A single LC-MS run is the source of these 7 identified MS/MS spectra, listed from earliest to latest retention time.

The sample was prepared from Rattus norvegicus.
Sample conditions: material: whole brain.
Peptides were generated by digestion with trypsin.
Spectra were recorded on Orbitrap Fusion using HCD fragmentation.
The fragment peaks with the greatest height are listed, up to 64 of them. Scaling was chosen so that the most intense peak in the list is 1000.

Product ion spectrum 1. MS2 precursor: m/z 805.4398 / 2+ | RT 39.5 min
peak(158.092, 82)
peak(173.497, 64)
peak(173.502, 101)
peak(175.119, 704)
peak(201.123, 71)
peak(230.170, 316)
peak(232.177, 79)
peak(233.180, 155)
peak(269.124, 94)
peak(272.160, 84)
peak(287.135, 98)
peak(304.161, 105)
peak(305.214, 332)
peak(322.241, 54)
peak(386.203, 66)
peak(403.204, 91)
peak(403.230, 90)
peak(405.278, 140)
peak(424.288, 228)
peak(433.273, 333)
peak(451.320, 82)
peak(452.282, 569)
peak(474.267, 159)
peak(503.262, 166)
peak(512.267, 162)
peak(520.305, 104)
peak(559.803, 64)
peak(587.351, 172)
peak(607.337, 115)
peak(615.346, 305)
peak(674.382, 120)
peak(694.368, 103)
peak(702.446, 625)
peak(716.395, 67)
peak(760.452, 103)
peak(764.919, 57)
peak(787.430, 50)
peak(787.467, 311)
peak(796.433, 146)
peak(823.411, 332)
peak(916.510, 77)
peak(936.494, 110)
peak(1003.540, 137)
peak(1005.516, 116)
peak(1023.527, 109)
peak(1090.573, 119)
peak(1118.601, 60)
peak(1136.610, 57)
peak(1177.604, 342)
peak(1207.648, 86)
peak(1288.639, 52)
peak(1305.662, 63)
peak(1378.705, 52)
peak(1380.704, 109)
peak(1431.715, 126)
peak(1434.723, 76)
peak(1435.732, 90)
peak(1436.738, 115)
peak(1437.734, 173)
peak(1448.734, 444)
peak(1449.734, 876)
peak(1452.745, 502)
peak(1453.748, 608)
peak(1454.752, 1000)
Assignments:
  175.12 y1
  304.16 y2
  403.23 y3
  474.27 y4
  587.35 y5
  674.38 y6
  787.47 y7
  916.51 y8
  1003.54 y9
  1090.57 y10
  1177.60 y11
  433.27 b1
  520.31 b2
  607.34 b3
  694.37 b4
  823.41 b5
  936.49 b6
  1023.53 b7
  1136.61 b8
  1207.65 b9
  158.09 y1-17
  287.14 y2-17
  386.20 y3-17
  1005.52 b7-18
  1118.60 b8-18
  405.28 a1
  796.43 p-18(2+)
  272.16 SLA internal
  305.21 intact tag
Putative peptide: (+304.21)-QSSSEISLAVER, 99%
Molecular formula: C61[13C]7H117N17[15N]2O25 | Explained intensity: 38% | Precursor neutral mass: 1608.865 Da | Residues whose order the peaks leave open: none

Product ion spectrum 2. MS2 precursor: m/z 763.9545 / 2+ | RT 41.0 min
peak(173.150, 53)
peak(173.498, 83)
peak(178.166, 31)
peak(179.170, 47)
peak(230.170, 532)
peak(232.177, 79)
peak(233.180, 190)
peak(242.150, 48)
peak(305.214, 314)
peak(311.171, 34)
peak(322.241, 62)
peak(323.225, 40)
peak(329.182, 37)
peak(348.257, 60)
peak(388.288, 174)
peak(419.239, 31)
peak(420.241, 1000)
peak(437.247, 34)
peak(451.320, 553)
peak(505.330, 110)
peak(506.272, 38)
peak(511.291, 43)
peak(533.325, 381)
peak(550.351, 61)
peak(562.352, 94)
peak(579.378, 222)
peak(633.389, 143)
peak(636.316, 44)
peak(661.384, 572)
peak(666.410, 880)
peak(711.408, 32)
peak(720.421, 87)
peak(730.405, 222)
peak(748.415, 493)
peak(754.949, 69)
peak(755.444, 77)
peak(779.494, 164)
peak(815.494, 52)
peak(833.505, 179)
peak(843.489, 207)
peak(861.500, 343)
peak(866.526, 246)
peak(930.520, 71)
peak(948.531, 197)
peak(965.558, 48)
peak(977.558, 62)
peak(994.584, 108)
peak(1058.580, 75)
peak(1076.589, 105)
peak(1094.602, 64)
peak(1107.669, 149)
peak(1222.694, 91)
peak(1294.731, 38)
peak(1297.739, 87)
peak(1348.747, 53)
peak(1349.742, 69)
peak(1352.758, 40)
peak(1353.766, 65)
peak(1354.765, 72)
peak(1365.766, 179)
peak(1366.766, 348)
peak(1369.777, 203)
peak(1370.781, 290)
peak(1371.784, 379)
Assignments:
  451.32 y1
  579.38 y2
  666.41 y3
  779.49 y4
  866.53 y5
  994.58 y6
  1107.67 y7
  420.24 b1
  533.33 b2
  661.38 b3
  748.42 b4
  861.50 b5
  948.53 b6
  1076.59 b7
  562.35 y2-17
  977.56 y6-17
  730.41 b4-18
  843.49 b5-18
  930.52 b6-18
  1058.58 b7-18
  505.33 a2
  633.39 a3
  720.42 a4
  833.51 a5
  754.95 p-18(2+)
  755.44 p-17(2+)
  242.15 LQ internal
  311.17 LQS-18 internal
  329.18 LQS internal
  305.21 intact tag
Putative peptide: (+304.21)-DLQSISQK(+304.21), 99%
Molecular formula: C54[13C]14H117N13[15N]4O21 | Explained intensity: 66% | Precursor neutral mass: 1525.894 Da | Residues whose order the peaks leave open: none

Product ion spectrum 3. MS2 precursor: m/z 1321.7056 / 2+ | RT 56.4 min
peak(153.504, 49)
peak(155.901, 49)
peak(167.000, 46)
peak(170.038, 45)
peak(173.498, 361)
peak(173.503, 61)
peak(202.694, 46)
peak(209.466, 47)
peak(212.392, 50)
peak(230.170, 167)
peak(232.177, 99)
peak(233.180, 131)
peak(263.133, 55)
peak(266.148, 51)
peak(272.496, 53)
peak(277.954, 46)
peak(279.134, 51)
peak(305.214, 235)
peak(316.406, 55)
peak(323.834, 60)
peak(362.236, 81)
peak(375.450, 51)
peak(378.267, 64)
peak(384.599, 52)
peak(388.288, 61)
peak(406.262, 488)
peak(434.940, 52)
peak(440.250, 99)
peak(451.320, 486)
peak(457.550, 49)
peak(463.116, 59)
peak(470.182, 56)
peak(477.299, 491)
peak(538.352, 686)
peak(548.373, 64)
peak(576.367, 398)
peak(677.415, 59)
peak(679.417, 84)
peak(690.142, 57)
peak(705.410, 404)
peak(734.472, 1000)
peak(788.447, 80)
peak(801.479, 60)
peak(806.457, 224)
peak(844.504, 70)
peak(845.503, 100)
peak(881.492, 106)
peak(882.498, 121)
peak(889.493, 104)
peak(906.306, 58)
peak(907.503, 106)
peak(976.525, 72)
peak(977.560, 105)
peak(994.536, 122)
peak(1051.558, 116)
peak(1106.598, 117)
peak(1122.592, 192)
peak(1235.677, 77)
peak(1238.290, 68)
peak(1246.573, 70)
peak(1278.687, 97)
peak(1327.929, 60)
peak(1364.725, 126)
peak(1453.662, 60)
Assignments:
  451.32 y1
  538.35 y2
  734.47 y4
  977.56 y6
  1106.60 y7
  1278.69 y9
  406.26 b1
  477.30 b2
  576.37 b3
  705.41 b4
  806.46 b5
  907.50 b6
  994.54 b7
  1051.56 b8
  1122.59 b9
  1235.68 b10
  1364.73 b11
  845.50 y5-18
  788.45 b5-18
  889.49 b6-18
  976.53 b7-18
  378.27 a1
  548.37 a3
  677.42 a4
  305.21 intact tag
Putative peptide: (+304.21)-TAVETTSGALEATENEPVSK(+304.21), 99%
Molecular formula: C100[13C]14H190N24[15N]4O42 | Explained intensity: 68% | Precursor neutral mass: 2641.397 Da | Residues whose order the peaks leave open: A12-T13, N15-E16, P17-V18

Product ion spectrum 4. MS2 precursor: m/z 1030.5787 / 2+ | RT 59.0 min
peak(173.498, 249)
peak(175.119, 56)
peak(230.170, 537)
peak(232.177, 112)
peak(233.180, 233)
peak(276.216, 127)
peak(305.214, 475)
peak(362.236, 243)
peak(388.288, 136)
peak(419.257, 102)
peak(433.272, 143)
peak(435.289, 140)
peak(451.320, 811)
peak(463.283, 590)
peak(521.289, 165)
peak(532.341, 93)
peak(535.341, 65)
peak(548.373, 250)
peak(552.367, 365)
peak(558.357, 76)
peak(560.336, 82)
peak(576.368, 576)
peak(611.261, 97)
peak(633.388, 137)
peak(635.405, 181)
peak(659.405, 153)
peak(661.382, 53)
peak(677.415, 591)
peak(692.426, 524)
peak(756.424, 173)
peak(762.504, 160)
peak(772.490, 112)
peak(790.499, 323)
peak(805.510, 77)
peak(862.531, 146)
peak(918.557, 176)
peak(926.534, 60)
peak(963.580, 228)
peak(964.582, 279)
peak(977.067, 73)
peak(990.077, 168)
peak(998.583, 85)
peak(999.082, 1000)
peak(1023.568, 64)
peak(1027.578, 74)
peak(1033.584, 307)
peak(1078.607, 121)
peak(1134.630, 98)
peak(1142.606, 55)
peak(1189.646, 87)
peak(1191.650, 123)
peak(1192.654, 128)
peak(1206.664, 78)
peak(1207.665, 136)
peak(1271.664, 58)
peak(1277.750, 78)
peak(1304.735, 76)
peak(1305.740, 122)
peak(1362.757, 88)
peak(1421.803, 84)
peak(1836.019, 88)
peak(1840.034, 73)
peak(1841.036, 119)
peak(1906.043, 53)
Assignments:
  451.32 y1
  552.37 y2
  756.42 y4
  926.53 y6
  1027.58 y7
  1142.61 y8
  362.24 b1
  463.28 b2
  576.37 b3
  677.42 b4
  790.50 b5
  918.56 b6
  1033.58 b7
  1134.63 b8
  1191.65 b9
  1304.74 b10
  535.34 y2-17
  635.41 y3-64
  692.43 y4-64
  805.51 y5-64
  862.53 y6-64
  963.58 y7-64
  1078.61 y8-64
  1206.66 y9-64
  558.36 b3-18
  659.41 b4-18
  772.49 b5-18
  435.29 a2
  548.37 a3
  762.50 a5
  998.58 p-64(2+)
  305.21 intact tag
  1192.65 b9 isotope
  1305.74 b10 isotope
Putative peptide: (+304.21)-GTITIQDTGIGM(+15.99)TK(+304.21), 99%
Molecular formula: C76[13C]14H156N18[15N]4O29S | Explained intensity: 62% | Precursor neutral mass: 2059.143 Da | Residues whose order the peaks leave open: G11-M12

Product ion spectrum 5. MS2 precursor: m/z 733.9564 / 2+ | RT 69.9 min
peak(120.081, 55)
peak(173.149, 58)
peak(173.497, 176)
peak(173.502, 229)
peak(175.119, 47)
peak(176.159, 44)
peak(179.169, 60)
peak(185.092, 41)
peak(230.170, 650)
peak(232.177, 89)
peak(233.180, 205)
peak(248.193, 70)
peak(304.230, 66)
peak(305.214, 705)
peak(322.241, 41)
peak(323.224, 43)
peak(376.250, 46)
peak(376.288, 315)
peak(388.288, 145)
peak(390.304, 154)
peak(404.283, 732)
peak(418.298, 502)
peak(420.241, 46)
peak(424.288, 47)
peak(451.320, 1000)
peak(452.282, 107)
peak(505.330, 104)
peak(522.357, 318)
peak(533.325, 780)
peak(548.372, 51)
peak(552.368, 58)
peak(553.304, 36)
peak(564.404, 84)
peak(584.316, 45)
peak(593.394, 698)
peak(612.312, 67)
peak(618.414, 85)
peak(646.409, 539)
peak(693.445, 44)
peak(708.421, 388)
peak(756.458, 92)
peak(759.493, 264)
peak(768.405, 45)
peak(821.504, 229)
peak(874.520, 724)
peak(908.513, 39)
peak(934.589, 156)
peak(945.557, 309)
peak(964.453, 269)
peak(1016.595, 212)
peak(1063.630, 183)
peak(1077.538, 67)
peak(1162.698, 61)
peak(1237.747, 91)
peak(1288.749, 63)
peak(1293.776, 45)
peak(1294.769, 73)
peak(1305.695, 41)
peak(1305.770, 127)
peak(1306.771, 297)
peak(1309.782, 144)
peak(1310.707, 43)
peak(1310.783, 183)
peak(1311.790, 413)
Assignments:
  451.32 y1
  522.36 y2
  593.39 y3
  708.42 y4
  821.50 y5
  934.59 y6
  1063.63 y7
  404.28 b1
  533.33 b2
  646.41 b3
  759.49 b4
  874.52 b5
  945.56 b6
  1016.60 b7
  376.29 a1
  505.33 a2
  618.41 a3
  305.21 intact tag
Putative peptide: (+304.21)-VELLDAAK(+304.21), 99%
Molecular formula: C54[13C]14H117N11[15N]4O19 | Explained intensity: 59% | Precursor neutral mass: 1465.898 Da | Residues whose order the peaks leave open: none

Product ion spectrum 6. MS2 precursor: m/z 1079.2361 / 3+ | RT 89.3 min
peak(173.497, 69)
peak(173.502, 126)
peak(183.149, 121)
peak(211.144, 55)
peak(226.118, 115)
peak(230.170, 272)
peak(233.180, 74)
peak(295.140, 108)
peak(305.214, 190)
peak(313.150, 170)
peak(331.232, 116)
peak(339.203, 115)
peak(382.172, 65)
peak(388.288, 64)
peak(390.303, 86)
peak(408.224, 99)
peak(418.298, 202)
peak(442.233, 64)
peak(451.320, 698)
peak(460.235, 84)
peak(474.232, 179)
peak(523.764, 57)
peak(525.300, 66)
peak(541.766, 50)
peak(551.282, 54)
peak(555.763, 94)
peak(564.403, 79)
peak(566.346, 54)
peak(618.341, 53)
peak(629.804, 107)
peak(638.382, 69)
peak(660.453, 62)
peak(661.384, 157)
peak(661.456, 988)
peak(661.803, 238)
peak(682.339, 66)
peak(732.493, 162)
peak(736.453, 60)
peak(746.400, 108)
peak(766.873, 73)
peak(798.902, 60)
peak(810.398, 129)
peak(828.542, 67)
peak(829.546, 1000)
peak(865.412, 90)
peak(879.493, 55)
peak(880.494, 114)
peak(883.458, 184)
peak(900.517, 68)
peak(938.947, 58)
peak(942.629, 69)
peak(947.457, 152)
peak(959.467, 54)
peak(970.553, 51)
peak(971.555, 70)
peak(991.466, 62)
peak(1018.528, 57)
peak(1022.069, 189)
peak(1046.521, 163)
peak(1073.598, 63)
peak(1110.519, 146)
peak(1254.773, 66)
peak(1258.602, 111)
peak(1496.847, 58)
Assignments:
  451.32 y1
  564.40 y2
  661.46 y3
  331.23 y3(2+)
  732.49 y4
  829.55 y5
  942.63 y6
  1254.77 y9
  682.34 b3
  810.40 b4
  947.46 b5
  474.23 b5(2+)
  1110.52 b6
  555.76 b6(2+)
  661.80 b8(2+)
  766.87 b10(2+)
  991.47 b14(2+)
  900.52 y14-17(2+)
  618.34 b3-64
  746.40 b4-64
  883.46 b5-64
  1046.52 b6-64
  1258.60 b8-64
  865.41 b12-18(2+)
  938.95 b13-18(2+)
  525.30 a2
  183.15 PI-28 internal
  211.14 PI internal
  226.12 PQ internal
  295.14 SPQ-18 internal
  313.15 SPQ internal
  339.20 PIQ internal
  551.28 PDPIQ internal
  305.21 intact tag
Putative peptide: (+304.21)-M(+15.99)TEQHYPDPIQSFSPQSIPAPLK(+304.21), 99%
Molecular formula: C134[13C]14H229N31[15N]4O43S | Explained intensity: 70% | Precursor neutral mass: 3234.686 Da | Residues whose order the peaks leave open: M1-E3, P7-D8, P9-I10, Q11-S14, P15-S17

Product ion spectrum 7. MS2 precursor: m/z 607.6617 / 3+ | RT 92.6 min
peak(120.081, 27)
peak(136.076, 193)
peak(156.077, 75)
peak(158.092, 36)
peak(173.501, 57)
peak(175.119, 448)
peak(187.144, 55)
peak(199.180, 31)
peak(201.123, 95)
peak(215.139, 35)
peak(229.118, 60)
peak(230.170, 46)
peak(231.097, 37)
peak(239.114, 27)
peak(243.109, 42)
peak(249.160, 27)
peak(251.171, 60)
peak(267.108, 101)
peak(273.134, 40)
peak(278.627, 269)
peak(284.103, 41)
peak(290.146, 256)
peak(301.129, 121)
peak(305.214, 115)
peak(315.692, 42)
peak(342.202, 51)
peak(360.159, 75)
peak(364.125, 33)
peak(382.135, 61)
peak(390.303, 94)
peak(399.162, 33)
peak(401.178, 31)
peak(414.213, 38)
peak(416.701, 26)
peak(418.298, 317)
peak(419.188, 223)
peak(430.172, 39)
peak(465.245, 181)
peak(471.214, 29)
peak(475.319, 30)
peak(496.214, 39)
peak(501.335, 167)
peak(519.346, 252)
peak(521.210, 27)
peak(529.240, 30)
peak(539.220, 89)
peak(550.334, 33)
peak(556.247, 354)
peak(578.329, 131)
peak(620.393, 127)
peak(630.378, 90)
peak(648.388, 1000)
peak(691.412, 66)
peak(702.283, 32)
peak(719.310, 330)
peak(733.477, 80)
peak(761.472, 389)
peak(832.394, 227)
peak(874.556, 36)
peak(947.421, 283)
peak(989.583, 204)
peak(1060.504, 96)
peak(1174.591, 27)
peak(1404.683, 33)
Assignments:
  175.12 y1
  290.15 y2
  419.19 y3
  556.25 y4
  278.63 y4(2+)
  719.31 y5
  360.16 y5(2+)
  832.39 y6
  416.70 y6(2+)
  947.42 y7
  1060.50 y8
  418.30 b1
  519.35 b2
  648.39 b3
  761.47 b4
  874.56 b5
  989.58 b6
  158.09 y1-17
  401.18 y3-18
  539.22 y4-17
  702.28 y5-17
  501.34 b2-18
  630.38 b3-18
  390.30 a1
  620.39 a3
  733.48 a4
  201.12 LD-28 internal
  229.12 LD internal
  231.10 TE internal
  239.11 HE-28 internal
  267.11 HE internal
  273.13 YH-28 internal
  301.13 YH internal
  342.20 LLD internal
  364.13 HED-18 internal
  382.14 HED internal
  414.21 LYH internal
  430.17 YHE internal
  529.24 DLYH internal
  136.08 immonium Y
  305.21 intact tag
Putative peptide: (+304.21)-LTELLDLYHEDR, 99%
Molecular formula: C75[13C]7H130N18[15N]2O26 | Explained intensity: 85% | Precursor neutral mass: 1819.963 Da | Residues whose order the peaks leave open: none